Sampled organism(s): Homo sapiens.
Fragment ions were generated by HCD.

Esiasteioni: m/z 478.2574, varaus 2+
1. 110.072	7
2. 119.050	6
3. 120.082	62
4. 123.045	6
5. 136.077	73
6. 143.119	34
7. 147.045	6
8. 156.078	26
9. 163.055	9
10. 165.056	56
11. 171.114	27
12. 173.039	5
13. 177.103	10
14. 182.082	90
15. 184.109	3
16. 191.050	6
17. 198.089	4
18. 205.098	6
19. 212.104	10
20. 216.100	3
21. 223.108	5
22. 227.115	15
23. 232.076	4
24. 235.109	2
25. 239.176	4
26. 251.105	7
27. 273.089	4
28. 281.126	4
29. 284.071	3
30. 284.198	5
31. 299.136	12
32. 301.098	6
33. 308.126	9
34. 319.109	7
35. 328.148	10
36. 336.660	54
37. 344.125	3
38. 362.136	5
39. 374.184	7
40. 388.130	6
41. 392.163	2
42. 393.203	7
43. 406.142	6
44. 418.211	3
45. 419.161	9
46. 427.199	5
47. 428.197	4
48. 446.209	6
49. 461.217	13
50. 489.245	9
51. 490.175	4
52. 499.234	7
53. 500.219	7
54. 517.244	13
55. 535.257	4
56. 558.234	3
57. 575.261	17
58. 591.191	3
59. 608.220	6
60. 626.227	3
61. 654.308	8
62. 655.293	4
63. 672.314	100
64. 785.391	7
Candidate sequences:
  GIIPNSFAH, confident
Modified residues: none; Monoisotopic mass: 954.4923 Da; Precursor error: +8.3 ppm; Bond coverage: 7 of 8; Protein match: Kinesin-like protein KIF3A (KIF3A, Q9Y496); Protein positions: 121-129
Ion assignments: {"156.078": "y1", "227.115": "y2", "374.184": "y3", "461.217": "y4", "575.261": "y5", "672.314": "y6", "336.660": "y6²⁺", "785.391": "y7", "393.203": "y7²⁺", "171.114": "b2", "284.198": "b3", "558.234": "y5-NH3", "654.308": "y6-H2O", "655.293": "y6-NH3", "328.148": "y6-NH3²⁺", "143.119": "a2", "184.109": "int(PN-CO)", "212.104": "int(PN)", "235.109": "int(SF)", "281.126": "int(PNS-H2O)", "299.136": "int(PNS)", "446.209": "int(PNSF)", "517.244": "int(PNSFA)", "110.072": "immonium H", "120.082": "immonium F"}